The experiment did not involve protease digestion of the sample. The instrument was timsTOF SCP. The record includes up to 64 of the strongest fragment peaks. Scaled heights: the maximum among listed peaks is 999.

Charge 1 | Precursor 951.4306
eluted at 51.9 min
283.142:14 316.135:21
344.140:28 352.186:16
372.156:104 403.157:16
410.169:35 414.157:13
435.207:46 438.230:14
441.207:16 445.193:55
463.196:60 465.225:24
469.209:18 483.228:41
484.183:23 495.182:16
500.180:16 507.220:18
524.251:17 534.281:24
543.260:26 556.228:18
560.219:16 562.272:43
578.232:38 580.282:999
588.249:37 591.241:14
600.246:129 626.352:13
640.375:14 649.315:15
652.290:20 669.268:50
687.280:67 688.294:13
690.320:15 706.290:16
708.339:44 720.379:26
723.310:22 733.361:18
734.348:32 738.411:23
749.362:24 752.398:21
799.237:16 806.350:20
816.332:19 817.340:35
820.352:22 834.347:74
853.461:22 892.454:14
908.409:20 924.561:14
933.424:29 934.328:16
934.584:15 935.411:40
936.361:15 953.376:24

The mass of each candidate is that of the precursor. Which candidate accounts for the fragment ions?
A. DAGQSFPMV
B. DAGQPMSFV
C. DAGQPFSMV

Option B.

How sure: 0.99
Interpreted peaks:
  352.19 y3
  483.23 y4
  580.28 y5
  708.34 y6
  372.16 b4
  469.21 b5
  600.25 b6
  687.28 b7
  834.35 b8
  465.23 y4-H2O
  562.27 y5-H2O
  669.27 b7-H2O
  816.33 b8-H2O
  441.21 a5
  806.35 a8
  933.42 precursor-H2O
  283.14 GQP internal
  316.14 PMS internal
  463.20 PMSF internal
  688.29 b7+i